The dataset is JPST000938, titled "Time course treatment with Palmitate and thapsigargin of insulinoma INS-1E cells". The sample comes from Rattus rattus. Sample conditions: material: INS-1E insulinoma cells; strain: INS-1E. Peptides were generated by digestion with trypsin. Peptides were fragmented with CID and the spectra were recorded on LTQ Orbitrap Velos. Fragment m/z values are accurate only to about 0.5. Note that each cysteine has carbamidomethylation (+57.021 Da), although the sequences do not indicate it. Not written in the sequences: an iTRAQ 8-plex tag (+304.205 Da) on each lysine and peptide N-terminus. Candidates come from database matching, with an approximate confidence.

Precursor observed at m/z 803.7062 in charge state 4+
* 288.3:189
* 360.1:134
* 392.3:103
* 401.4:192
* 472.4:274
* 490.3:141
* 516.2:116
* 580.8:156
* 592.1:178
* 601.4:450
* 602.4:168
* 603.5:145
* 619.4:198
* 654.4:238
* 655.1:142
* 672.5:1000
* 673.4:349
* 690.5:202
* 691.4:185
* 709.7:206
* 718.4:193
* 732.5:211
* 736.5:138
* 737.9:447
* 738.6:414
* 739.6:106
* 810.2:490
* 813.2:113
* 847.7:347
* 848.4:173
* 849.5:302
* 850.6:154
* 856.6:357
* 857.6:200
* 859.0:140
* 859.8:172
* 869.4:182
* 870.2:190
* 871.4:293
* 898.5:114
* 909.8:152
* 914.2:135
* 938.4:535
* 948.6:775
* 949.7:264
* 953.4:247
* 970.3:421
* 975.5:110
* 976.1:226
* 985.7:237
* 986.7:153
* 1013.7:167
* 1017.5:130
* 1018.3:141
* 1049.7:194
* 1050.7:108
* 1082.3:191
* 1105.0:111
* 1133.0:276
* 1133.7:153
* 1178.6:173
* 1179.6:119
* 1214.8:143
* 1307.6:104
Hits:
1. SSIGSLVTEESTELGKEAIAEALLR: 0.90
Modifications: only the fixed ones; Theoretical neutral mass: 3210.7809 Da; Error: +4.6 ppm; Explained intensity: 56%; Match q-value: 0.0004; Neutral mass: 3210.796 Da
Ion assignments:
288.3: y2
401.4: y3
472.4: y4
601.4: y5
672.5: y6
856.6: y8
985.7: y9
709.7: y10²⁺
737.9: y11²⁺
859.0: y13²⁺
909.8: y14²⁺
953.4: y15²⁺
1017.5: y16²⁺
1082.3: y17²⁺
1133.0: y18²⁺
392.3: b1
736.5: b5
849.5: b6
948.6: b7
1049.7: b8
1307.6: b10
813.2: b13²⁺
869.4: b14²⁺
654.4: y6-H2O or b10²⁺
1178.6: b9 or b17²⁺
602.4: y5 isotope
673.4: y6 isotope
850.6: b6 isotope
857.6: y8 isotope
949.7: b7 isotope
986.7: y9 isotope
1050.7: b8 isotope